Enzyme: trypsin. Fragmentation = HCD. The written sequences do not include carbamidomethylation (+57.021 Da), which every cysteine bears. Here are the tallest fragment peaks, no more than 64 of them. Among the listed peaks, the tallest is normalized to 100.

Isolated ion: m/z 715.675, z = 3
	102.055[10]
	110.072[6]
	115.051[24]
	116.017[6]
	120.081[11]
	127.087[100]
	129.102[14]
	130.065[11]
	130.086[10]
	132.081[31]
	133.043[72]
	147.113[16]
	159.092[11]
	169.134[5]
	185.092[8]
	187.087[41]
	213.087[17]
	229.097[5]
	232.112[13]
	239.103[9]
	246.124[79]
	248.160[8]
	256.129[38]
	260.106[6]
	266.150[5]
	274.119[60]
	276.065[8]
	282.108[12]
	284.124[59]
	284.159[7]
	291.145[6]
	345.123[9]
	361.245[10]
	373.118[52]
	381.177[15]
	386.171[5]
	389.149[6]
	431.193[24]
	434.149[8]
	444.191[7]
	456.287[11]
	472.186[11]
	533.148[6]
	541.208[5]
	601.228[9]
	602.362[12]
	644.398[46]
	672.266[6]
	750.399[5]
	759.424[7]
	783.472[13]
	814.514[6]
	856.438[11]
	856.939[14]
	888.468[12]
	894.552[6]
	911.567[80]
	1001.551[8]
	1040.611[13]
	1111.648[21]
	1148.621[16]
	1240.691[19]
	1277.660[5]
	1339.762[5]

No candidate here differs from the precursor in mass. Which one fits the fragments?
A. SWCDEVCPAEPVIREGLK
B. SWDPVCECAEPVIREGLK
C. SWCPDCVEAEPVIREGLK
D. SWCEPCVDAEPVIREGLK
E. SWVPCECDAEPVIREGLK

Best fit: C
Per candidate, the matched b and y ions number 10 for A, 9 for B, 13 for C, 10 for D and 8 for E.

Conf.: 0.99
Assigned peaks: E immonium (102.055) | y(1)-H2O (129.102) | y(1)-NH3 (130.086) | C(cam) immonium (133.043) | y(1) (147.113) | W immonium (159.092) | a(2) (246.124) | b(2) (274.119) | internal-CPD (373.118) | internal-CVE (389.149) | b(3) (434.149) | y(8) 2+ (456.287) | internal-PDCV (472.186) | internal-CPDC (533.148) | internal-PDCVE (601.228) | y(5) (602.362) | internal-PDCVEA (672.266) | y(13) 2+ (750.399) | y(7) (814.514) | y(15) 2+ (856.438) | y(15) 2+ 13C (856.939) | y(8) (911.567) | y(9) (1040.611) | y(10) (1111.648) | y(11) (1240.691) | y(12) (1339.762)